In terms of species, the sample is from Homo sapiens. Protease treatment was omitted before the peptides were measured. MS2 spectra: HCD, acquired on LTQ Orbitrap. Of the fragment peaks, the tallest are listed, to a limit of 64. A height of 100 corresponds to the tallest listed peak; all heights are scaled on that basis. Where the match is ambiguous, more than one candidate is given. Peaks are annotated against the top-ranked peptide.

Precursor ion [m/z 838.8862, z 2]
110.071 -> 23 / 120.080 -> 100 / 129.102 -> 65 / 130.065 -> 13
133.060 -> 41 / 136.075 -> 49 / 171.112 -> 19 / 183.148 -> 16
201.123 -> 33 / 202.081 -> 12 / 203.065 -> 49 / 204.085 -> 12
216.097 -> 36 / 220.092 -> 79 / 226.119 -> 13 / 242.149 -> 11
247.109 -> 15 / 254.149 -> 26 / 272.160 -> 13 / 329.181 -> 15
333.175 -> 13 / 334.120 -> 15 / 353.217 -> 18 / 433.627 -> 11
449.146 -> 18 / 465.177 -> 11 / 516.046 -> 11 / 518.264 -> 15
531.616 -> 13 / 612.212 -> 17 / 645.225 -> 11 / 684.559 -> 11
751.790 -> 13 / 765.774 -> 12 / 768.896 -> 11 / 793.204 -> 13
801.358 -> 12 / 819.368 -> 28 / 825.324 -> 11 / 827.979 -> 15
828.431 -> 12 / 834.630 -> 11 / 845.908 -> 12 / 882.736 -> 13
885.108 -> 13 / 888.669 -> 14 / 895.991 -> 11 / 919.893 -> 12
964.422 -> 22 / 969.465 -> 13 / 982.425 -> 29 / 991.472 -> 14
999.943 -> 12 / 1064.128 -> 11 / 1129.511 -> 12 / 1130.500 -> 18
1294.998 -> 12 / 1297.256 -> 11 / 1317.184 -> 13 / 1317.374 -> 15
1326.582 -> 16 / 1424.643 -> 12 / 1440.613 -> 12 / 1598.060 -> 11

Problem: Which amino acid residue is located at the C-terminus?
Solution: Asparagine (N).

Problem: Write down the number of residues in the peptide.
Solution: 14 residues.

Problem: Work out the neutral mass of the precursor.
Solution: A neutral mass of 1675.758 Da follows from (m/z − 1.00728) × 2.

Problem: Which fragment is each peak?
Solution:
  133.060 y1
  220.092 y2
  333.175 y3
  171.112 b2
  272.160 b3
  518.264 b5
  819.368 b7
  982.425 b8
  1129.511 b9
  202.081 y2-H2O
  203.065 y2-NH3
  254.149 b3-H2O
  353.217 b4-H2O
  801.358 b7-H2O
  964.422 b8-H2O
  1326.582 b11-H2O
  201.123 int. TV
  216.097 int. SQ
  242.149 int. QL
  247.109 int. VM(+15.99)
  329.181 int. SQL
  334.120 int. M(+15.99)W
  449.146 int. M(+15.99)WD
  465.177 int. WDY
  612.212 int. M(+15.99)WDY
  120.080 imm(F)
  136.075 imm(Y)

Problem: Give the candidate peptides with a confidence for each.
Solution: VATVM(+15.99)WDYFSQLSN
Certainty: 0.99
Not ruled out: nothing close

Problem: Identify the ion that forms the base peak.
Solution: The peak at m/z 120.080 is assigned to imm(F), which represents the immonium ion of phenylalanine.

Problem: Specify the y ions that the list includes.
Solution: y1, y2 and y3.

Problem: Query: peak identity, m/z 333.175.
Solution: That's y3 at m/z 333.175, in other words the last 3 residues (LSN), charge 1+.

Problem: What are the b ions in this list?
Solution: b2, b3, b5, b7, b8 and b9.